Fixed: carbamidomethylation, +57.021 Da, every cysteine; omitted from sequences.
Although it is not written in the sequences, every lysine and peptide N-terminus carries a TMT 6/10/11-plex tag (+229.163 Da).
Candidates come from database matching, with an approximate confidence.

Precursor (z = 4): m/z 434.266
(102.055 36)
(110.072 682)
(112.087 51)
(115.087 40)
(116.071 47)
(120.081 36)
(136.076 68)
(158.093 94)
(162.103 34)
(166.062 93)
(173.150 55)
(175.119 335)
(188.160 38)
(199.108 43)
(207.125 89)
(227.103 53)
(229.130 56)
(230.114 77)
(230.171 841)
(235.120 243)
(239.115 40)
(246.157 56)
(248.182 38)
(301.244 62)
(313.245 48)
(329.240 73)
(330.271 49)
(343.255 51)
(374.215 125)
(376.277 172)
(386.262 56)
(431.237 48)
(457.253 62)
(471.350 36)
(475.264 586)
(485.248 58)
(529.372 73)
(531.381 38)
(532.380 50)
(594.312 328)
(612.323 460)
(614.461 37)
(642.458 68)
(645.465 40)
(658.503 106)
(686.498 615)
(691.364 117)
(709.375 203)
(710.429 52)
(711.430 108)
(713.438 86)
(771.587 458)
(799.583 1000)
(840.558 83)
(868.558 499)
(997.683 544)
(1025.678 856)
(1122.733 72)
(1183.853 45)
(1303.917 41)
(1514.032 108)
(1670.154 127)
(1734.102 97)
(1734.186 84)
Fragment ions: 175.119 y1 +R, 246.157 y2 +A, 374.215 y3 +Q, 475.264 y4 +T, 612.323 y5 +H, 709.375 y6 +P, 329.240 b1 +V, 686.498 b2 +K, 799.583 b3 +I, 1025.678 b5 +PE, 1122.733 b6 +P, 158.093 y1-NH3, 229.130 y2-NH3, 457.253 y4-H2O, 594.312 y5-H2O, 691.364 y6-H2O, 301.244 a1, 658.503 a2, 771.587 a3, 997.683 a5, 199.108 internal PE-CO, 207.125 internal PH-CO, 227.103 internal PE, 230.114 internal TQ, 235.120 internal PH, 239.115 internal HT, 471.350 internal KI, 102.055 immonium E, 110.072 immonium H, 112.087 immonium R-NH3, 230.171 intact tag
Best hit: VKIPEPHTQAR
Match probability: 99%
Calculated monoisotopic mass: 1733.0354 Da
Bonds covered: 9 of 10
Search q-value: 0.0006
Source protein: Protein AHNAK2 (AHNAK2, Q8IVF2)
Protein positions: 5523-5533
Species: Homo sapiens
Order not fixed by the main ion series: P4-E5

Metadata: Sample: Homo sapiens. Conditions of this sample: strain: iPSC line with NKX2-1 GFP and SFTPC tdTomato reporters; material: iPSC-derived alveolar epithelial type 2 cells; genotype: doxycycline-inducible KRAS G12D in AAVS1; extract: whole proteome; tmt mix: doxycycline vs vehicle. Digestion was done with trypsin. The measurements were made on Q Exactive HF-X. Where isotope peaks gave a fragment's charge, it was converted to its singly charged m/z.